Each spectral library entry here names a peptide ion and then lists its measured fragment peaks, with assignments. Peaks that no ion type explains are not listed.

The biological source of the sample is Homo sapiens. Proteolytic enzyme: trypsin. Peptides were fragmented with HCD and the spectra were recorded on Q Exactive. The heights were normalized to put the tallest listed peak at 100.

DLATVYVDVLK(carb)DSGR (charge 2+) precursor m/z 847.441
picco 136.075 int. 57 immonium Y
picco 173.091 int. 14 int(AT)
picco 175.118 int. 18 y1
picco 185.128 int. 15 int(LA)
picco 201.123 int. 97 a2
picco 229.118 int. 100 b2
picco 232.138 int. 15 y2
picco 300.156 int. 59 b3
picco 319.172 int. 37 y3
picco 383.190 int. 96 b4-H2O
picco 401.204 int. 23 b4
picco 434.199 int. 35 y4
picco 482.259 int. 35 b5-H2O
picco 605.301 int. 27 y5
picco 718.372 int. 15 y6
picco 817.446 int. 15 y7
picco 915.450 int. 30 y8-NH3
picco 932.468 int. 18 y8
picco 958.504 int. 28 b9-H2O
picco 1014.525 int. 34 y9-NH3
picco 1031.534 int. 28 y9
picco 1177.576 int. 72 y10-NH3
picco 1194.616 int. 48 y10
ID confidence: 0.90

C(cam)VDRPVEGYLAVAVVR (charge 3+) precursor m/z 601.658
picco 133.042 int. 5 a1
picco 136.075 int. 44 immonium Y
picco 143.117 int. 12 int(AV-CO)
picco 157.133 int. 5 int(LA-CO)
picco 158.092 int. 5 y1-NH3
picco 169.133 int. 11 int(PV-CO)
picco 171.112 int. 16 int(AV)
picco 171.148 int. 23 int(VV-CO)
picco 175.118 int. 26 y1
picco 185.128 int. 7 int(LA)
picco 197.128 int. 11 int(PV)
picco 199.143 int. 15 int(VV)
picco 232.111 int. 25 a2
picco 242.150 int. 9 int(AVA)
picco 257.160 int. 16 y2-NH3
picco 260.105 int. 4 b2
picco 270.180 int. 6 int(VAV)
picco 274.186 int. 6 y2
picco 341.216 int. 9 int(AVAV)
picco 356.229 int. 6 y3-NH3
picco 373.254 int. 15 y3
picco 427.266 int. 5 y4-NH3
picco 444.291 int. 59 y4
picco 457.212 int. 12 b8++
picco 531.235 int. 9 b4
picco 538.742 int. 6 b9++
picco 543.360 int. 64 y5
picco 614.396 int. 100 y6
picco 699.361 int. 6 a6
picco 727.355 int. 7 b6
picco 727.481 int. 34 y7
picco 772.431 int. 14 y14++
picco 856.392 int. 13 b7
picco 885.420 int. 7 a8
picco 913.415 int. 66 b8
picco 947.566 int. 11 y9
picco 1048.484 int. 38 a9
picco 1076.473 int. 51 b9
picco 1161.570 int. 9 a10
picco 1189.564 int. 6 b10
picco 1260.591 int. 7 b11
ID confidence: 0.99

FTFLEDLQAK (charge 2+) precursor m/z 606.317
picco 84.045 int. 6 immonium E-H2O
picco 84.081 int. 9 immonium K-NH3
picco 86.097 int. 74 immonium L/I
picco 101.071 int. 6 immonium Q
picco 120.080 int. 100 immonium F
picco 129.102 int. 10 y1-H2O
picco 130.085 int. 8 y1-NH3
picco 147.112 int. 11 y1
picco 201.122 int. 7 y2-NH3
picco 215.138 int. 5 int(LE-CO)
picco 218.149 int. 7 y2
picco 221.128 int. 37 a2
picco 231.112 int. 16 b2-H2O
picco 233.164 int. 12 int(FL-CO)
picco 242.149 int. 4 int(LQ)
picco 243.132 int. 5 int(LE)
picco 249.123 int. 12 b2
picco 261.159 int. 7 int(FL)
picco 328.197 int. 4 y3-H2O
picco 329.179 int. 7 y3-NH3
picco 346.207 int. 6 y3
picco 358.161 int. 5 int(LED)
picco 378.178 int. 7 b3-H2O
picco 459.292 int. 9 y4
picco 505.228 int. 5 int(FLED)
picco 574.316 int. 7 y5
picco 703.360 int. 20 y6
picco 816.440 int. 15 y7
picco 963.509 int. 13 y8
ID confidence: 0.99

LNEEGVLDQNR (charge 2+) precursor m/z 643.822
picco 101.071 int. 29 immonium Q
picco 102.055 int. 14 immonium E
picco 175.119 int. 50 y1
picco 211.107 int. 35 b2-NH3
picco 228.134 int. 48 b2
picco 339.165 int. 26 b3-H2O
picco 357.176 int. 33 b3
picco 417.219 int. 48 y3
picco 532.244 int. 31 y4
picco 801.417 int. 100 y7
picco 853.385 int. 12 b8-NH3
picco 930.463 int. 43 y8
picco 1059.496 int. 30 y9
picco 1173.544 int. 12 y10
ID confidence: 0.99